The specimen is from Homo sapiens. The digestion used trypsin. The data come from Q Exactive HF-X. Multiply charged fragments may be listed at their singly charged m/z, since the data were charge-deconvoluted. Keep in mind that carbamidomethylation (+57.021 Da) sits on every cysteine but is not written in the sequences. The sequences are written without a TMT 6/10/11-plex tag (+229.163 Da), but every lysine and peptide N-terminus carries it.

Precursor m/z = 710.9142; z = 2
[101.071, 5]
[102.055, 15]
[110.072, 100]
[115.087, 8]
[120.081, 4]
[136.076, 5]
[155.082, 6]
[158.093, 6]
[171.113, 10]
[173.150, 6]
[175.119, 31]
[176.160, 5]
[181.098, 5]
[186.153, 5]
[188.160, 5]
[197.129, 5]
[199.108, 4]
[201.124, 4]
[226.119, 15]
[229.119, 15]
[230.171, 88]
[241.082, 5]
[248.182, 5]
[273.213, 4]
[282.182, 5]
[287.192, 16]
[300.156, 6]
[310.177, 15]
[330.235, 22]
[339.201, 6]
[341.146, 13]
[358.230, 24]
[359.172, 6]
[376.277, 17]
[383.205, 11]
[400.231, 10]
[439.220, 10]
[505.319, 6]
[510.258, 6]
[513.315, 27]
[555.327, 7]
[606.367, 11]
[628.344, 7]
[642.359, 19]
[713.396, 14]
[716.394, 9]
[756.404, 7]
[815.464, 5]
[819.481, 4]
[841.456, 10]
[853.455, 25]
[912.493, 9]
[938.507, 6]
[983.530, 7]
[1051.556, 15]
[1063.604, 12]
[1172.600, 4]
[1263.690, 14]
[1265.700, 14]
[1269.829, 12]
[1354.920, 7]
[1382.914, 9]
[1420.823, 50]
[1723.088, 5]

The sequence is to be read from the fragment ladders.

Precursor (2+) at m/z 710.9142: neutral mass 1419.814 Da.

y series read C-terminus first; origin at water plus a proton (19.018):
y1 376.277: +357.259 = K(+229.16)
y2 505.319: +129.042 = E
y3 606.367: +101.048 = T
y5 819.481: +213.114 = tentatively G + R, or N + V, order unknown
y7 1063.604: +244.123 = tentatively F + P, or L/I + M, order unknown
Step from the last y ion to MH+: 357.22 = tentatively Q, or A + G, after taking off the terminal +229.16, order unknown

b-ion series, N-terminus onward, starting at 1.007 (a proton):
b1 287.192: +286.185 = G with the terminal +229.16
b2 358.230: +71.038 = A
b? 716.394: +358.164 = a gap, not read here
b? 815.464: +99.070 = V
MH+ minus water minus the last b ion: 587.35 = a gap, not read here

Joining the ladders at b 716.394 and y 819.481: 114.05 = N

Reading, N- to C-terminus: GA(244.123 Da)NVTEK (unresolved stretches are given as masses).

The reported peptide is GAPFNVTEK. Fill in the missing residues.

244.123 = PF (calculated 244.121)
The whole peptide comes to 1419.813 Da, against 1419.814 measured.

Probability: 99%
Fragment assignments:
  102.055 Imm-E
  120.081 Imm-F
  230.171 tag ion
  287.192 b1
  330.235 a2
  358.230 b2
  376.277 y1
  505.319 y2
  606.367 y3
  716.394 b5
  815.464 b6
  819.481 y5
  1063.604 y7
  1420.823 parent